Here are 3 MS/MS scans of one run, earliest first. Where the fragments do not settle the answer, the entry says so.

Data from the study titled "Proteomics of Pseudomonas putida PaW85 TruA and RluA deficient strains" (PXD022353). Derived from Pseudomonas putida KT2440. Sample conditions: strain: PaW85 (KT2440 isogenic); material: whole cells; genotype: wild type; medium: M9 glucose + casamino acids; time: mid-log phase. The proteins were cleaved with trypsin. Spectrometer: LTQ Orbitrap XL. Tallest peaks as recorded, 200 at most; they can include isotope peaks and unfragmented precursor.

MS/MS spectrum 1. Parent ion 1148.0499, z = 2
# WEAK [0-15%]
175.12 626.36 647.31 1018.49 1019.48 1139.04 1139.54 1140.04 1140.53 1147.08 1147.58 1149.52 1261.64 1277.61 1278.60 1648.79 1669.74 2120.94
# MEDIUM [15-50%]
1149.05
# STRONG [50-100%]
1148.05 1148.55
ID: RLQVEGYGDQYPIEANASER - possible, 50%; else RIQVEGYGDQYPIEANASER - unlikely, 5%; else something unlisted - possible, 45%
Mass alone cannot separate the I and L versions.
What each peak is (top candidate): y1 (175.12) | b5 (626.36) | y6 (647.31) | b9 (1018.49) | p-H2O^2 (1139.04) | p-NH3^2 (1139.54) | p-NH3^2 13C (1140.04) | p^2 (1148.05) | p^2 13C (1148.55) | p^2 13C2 (1149.05) | y11 (1277.61) | y11 13C (1278.60) | b14 (1648.79) | y15 (1669.74)

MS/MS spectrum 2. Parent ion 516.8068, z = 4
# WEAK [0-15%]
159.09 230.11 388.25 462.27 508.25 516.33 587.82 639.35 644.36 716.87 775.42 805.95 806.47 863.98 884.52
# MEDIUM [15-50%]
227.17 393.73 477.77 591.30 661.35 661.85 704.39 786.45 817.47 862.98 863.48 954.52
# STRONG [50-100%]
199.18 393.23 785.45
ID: ILLNNEELKLVPGKDGALK - probable, 90%
What each peak is: a2 (199.18) | b2 (227.17) | y4 (388.25) | y8^2 (393.23) | y8^2 13C (393.73) | y8 (785.45) | y8 13C (786.45) | y15^2 (805.95) | y16^2 (862.98) | y16^2 13C (863.48) | y16^2 13C2 (863.98) | y9 (884.52)

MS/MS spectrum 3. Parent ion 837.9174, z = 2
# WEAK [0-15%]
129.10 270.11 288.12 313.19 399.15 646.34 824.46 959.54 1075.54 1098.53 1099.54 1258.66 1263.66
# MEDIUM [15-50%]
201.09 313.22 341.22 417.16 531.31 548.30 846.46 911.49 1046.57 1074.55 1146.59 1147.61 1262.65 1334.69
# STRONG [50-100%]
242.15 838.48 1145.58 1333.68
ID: ESAEIAYSYISSNLK - confident, 99%
What each peak is: y1-H2O (129.10) | b3-H2O (270.11) | b3 (288.12) | b4-H2O (399.15) | b4 (417.16) | y5 (548.30) | y7 (824.46) | y8 (911.49) | y9 (1074.55) | y10 (1145.58) | y10 13C (1146.59) | y11 (1258.66)